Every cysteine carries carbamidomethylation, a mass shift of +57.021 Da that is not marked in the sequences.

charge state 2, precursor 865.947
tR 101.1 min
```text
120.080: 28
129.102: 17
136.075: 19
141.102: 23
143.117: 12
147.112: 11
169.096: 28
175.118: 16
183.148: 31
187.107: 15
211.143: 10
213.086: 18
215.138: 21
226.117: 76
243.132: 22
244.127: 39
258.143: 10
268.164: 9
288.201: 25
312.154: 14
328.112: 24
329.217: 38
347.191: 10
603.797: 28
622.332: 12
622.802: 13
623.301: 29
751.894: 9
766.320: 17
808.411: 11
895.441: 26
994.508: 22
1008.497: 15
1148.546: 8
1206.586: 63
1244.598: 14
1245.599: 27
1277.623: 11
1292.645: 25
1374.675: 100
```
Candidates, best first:
1. VSGLPAPDVSWYLNGR (99%)
Mods: none | Molecular formula: C79H119N21O23 | Intensity explained: 59% | Bonds covered: 10 of 15 | Protein match: Myotilin (Myot, Q9JIF9) | Protein positions: 271-286 | Taxon: Mus musculus | Observed mass: 1729.879 Da | Stretches of unproven order: V1-S2, P7-D8, Y12-G15
Peak identities:
Imm-Y 136.075
b2-H2O 169.096
y1 175.118
int LP-CO 183.148
b2 187.107
int LP 211.143
int PD 213.086
b3-H2O 226.117
b3 244.127
int SGL 258.143
int GLP 268.164
int PDV 312.154
y10++ 603.797
y5 622.332
y6 808.411
y7 895.441
y8 994.508
y10 1206.586
y11 1277.623
y12 1374.675

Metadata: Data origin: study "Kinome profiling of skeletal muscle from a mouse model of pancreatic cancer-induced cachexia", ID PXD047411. Sample origin: Mus musculus. Sample conditions: strain: C57BL/6J; material: quadriceps muscle; extract: multiplexed kinase inhibitor bead enrichment. The proteins underwent trypsin digestion. These are HCD spectra acquired on Q Exactive HF.